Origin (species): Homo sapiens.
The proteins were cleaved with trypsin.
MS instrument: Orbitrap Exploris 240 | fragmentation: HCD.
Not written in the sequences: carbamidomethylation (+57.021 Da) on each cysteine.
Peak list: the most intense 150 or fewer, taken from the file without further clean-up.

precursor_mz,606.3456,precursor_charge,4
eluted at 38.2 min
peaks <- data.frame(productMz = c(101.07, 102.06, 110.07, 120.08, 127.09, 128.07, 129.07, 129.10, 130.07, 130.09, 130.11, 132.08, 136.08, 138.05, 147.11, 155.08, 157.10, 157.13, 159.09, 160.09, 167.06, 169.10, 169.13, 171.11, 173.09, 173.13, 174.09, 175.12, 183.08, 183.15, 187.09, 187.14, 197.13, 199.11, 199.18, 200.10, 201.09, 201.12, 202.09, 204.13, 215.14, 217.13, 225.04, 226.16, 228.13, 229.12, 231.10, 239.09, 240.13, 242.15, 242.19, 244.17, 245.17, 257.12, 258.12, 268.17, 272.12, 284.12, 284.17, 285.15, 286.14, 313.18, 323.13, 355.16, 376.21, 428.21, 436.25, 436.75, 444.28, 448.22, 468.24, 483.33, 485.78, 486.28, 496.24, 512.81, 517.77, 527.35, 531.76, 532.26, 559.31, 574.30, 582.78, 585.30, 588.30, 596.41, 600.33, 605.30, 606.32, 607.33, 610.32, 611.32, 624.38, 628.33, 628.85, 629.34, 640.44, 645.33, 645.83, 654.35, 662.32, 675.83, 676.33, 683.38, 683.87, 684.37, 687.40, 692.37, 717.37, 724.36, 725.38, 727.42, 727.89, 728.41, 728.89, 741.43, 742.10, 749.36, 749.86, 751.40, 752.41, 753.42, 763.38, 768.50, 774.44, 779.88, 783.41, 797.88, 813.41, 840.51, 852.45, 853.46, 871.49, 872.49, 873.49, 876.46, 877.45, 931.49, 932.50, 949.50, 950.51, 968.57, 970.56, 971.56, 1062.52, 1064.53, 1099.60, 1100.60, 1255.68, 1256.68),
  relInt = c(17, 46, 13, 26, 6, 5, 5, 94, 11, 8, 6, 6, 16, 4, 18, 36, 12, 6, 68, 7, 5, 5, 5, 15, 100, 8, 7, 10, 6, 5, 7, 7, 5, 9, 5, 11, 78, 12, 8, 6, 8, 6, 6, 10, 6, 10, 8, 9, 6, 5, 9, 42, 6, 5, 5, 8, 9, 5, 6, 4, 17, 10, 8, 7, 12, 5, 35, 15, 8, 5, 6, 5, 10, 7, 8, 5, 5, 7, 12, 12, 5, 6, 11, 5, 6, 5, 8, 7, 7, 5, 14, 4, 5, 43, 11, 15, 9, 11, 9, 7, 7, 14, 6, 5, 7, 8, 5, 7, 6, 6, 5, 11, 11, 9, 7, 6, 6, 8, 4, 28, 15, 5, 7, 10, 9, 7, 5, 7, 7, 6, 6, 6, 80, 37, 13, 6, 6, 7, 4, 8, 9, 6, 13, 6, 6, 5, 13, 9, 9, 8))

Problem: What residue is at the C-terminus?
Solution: K, lysine.

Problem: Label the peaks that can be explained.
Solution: 147.11 -> y1, 244.17 -> y2, 444.28 -> y4, 559.31 -> y5, 687.40 -> y6, 774.44 -> y7, 871.49 -> y8, 436.25 -> y8^2+, 970.56 -> y9, 485.78 -> y9^2+, 1099.60 -> y10, 1255.68 -> y12, 692.37 -> y13^2+, 727.89 -> y14^2+, 741.43 -> y21^3+, 201.09 -> b2, 272.12 -> b3, 727.42 -> b7, 840.51 -> b8, 968.57 -> b9, 129.10 -> y1-H2O, 130.09 -> y1-NH3, 226.16 -> y2-H2O, 853.46 -> y8-H2O, 683.38 -> y13-H2O^2+, 683.87 -> y13-NH3^2+, 783.41 -> y15-NH3^2+, 183.08 -> b2-H2O, 355.16 -> b4-H2O, 468.24 -> b5-H2O, 173.09 -> a2, 257.12 -> internal AQG, 285.15 -> internal QGV, 286.14 -> internal GVE, 313.18 -> internal LQA, 428.21 -> internal PSKD, 483.33 -> internal KLLQ, 628.33 -> internal PSKDSL, 101.07 -> immonium Q, 102.06 -> immonium E, 130.11 -> y1-H2O M+1, 174.09 -> a2 M+1, 202.09 -> b2 M+1, 245.17 -> y2 M+1, 436.75 -> y8^2+ M+1, 629.34 -> internal PSKDSL M+1, 684.37 -> y13-NH3^2+ M+1, 872.49 -> y8 M+1, 873.49 -> y8 M+2, 971.56 -> y9 M+1, 1100.60 -> y10 M+1, 1256.68 -> y12 M+1

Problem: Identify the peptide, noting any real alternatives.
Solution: AEATLKLLQAQGVEVPSKDSLPK
Chance of being right: 0.99
Competing matches: -

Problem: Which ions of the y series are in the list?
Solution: y1, y2, y4, y5, y6, y7, y8, y9, y10, y12, y13, y14 and y21.

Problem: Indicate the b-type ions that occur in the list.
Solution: b2, b3, b7, b8 and b9.

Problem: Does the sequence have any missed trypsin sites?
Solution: Missed cleavages: 2; C-terminal to K6 and K18.